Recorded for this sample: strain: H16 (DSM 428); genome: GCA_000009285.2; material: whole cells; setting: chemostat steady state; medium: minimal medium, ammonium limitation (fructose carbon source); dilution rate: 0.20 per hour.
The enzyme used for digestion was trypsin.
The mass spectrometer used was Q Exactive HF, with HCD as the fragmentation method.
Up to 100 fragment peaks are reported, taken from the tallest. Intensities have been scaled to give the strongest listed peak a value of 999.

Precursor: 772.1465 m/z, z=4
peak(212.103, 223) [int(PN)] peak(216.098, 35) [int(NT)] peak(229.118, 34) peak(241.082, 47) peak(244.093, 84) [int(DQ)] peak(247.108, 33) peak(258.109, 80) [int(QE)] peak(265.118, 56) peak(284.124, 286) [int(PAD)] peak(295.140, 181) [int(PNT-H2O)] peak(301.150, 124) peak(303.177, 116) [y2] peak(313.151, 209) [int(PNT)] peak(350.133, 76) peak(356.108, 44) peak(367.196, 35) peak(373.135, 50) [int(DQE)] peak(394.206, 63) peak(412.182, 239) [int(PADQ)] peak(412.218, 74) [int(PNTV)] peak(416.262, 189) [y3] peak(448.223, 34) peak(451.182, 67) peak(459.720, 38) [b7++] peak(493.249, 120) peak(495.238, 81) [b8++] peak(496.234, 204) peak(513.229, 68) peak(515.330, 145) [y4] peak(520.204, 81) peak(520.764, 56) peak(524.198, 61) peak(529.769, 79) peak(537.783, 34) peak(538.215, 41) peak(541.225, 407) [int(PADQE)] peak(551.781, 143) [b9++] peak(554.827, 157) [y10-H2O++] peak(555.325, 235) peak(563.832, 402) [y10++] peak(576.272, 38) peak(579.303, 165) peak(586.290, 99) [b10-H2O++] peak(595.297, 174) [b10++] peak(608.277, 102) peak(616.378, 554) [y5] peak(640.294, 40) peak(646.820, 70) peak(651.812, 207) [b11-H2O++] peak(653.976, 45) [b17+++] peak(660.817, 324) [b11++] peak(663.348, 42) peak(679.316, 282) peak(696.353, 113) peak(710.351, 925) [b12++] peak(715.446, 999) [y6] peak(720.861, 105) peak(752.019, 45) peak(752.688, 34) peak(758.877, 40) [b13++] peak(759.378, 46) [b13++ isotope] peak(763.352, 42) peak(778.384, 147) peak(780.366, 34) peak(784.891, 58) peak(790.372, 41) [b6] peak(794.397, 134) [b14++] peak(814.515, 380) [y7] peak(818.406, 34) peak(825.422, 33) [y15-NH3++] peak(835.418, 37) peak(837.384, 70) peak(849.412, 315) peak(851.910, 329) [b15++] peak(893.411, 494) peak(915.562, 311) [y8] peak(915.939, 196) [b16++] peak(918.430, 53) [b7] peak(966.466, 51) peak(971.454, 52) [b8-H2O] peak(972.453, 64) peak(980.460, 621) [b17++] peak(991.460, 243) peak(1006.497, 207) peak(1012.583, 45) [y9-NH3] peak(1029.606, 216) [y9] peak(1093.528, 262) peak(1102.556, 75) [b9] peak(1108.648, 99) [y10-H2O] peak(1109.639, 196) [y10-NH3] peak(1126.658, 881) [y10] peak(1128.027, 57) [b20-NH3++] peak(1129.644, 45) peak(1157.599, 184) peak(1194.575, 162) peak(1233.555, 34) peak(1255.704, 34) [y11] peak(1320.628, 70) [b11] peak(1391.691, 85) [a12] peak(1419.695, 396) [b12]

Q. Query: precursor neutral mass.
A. Take the m/z, subtract 1.00728, multiply what remains by 4, and you get 3084.557 Da.

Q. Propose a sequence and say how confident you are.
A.
- FDPHRHQAISMVPADQEPNTVVTVLQR, 0.99
Likely interfering peptide: GEYTSIDVADGNFR (2+, m/z 772.35): b3 350.133, b4 451.182, y4 493.249, b5 538.215, y5 608.277, y6 679.316, y7 778.384, y8 893.411, y9 1006.497, y10 1093.528, y11 1194.575